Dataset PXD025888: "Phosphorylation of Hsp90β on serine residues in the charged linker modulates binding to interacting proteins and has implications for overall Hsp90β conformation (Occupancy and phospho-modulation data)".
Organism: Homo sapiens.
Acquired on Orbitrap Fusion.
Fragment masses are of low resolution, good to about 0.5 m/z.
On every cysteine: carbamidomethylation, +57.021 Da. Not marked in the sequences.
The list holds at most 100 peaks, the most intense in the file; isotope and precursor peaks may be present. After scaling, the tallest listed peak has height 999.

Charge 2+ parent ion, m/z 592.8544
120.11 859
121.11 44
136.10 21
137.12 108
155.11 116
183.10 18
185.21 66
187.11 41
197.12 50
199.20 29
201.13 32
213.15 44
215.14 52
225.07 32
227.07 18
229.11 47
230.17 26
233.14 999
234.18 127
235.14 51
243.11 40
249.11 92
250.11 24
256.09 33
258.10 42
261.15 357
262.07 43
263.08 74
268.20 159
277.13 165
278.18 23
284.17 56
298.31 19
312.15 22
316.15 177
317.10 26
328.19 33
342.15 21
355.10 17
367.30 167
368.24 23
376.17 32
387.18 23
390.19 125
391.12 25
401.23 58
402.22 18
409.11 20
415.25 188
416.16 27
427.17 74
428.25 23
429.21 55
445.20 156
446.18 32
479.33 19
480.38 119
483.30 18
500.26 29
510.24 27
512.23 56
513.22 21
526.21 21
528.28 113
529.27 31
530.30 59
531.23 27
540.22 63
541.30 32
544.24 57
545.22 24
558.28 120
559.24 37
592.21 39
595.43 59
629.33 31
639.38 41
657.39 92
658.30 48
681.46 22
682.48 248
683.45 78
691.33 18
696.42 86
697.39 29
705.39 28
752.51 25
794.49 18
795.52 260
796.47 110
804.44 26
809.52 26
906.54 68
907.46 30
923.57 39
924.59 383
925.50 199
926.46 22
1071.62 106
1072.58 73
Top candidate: LFEISDIVIK(+8)
Conf.: almost certain
Elemental formula: C50[13C]6H93N9[15N]2O16
Share of listed intensity explained: 57%
Bonds covered: 9 of 9
From protein: Phenylalanine--tRNA ligase beta subunit (FARSB, Q9NSD9)
Protein's organism: Homo sapiens
Observed mass: 1183.694 Da
Assigned peaks: 120.11 (immonium F), 137.12 (y1-H2O), 155.11 (y1), 233.14 (a2), 243.11 (b2-H2O), 261.15 (b2), 268.20 (y2), 367.30 (y3), 368.24 (y3 M+1), 390.19 (b3), 391.12 (b3 M+1), 480.38 (y4), 595.43 (y5), 682.48 (y6), 683.45 (y6 M+1), 705.39 (b6), 795.52 (y7), 796.47 (y7 M+1), 906.54 (y8-H2O), 924.59 (y8), 925.50 (y8 M+1), 1071.62 (y9), 1072.58 (y9 M+1)